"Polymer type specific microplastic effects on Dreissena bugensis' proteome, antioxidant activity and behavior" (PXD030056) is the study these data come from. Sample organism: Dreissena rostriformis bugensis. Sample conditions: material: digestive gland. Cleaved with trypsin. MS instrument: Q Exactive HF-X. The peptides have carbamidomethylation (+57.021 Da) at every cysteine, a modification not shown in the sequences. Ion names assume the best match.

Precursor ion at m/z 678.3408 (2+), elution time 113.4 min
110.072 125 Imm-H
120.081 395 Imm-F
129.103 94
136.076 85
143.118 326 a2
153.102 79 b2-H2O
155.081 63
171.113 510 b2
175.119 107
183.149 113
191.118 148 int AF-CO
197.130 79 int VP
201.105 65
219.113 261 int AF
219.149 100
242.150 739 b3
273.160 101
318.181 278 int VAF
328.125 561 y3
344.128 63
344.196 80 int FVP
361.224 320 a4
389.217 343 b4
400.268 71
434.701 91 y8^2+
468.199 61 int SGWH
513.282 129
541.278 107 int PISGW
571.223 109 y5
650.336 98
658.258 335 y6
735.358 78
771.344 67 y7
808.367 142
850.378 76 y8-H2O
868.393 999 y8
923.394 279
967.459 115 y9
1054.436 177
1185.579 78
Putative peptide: AVAFVPISGWHGD - very high, 99%
Formula: C64H90N16O17
Calculated monoisotopic mass: 1354.6670 Da
Explained intensity: 77%
Backbone bonds with an ion: 8 of 12
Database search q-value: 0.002
Observed mass: 1354.667 Da
Cleavage: one end was not made by the enzyme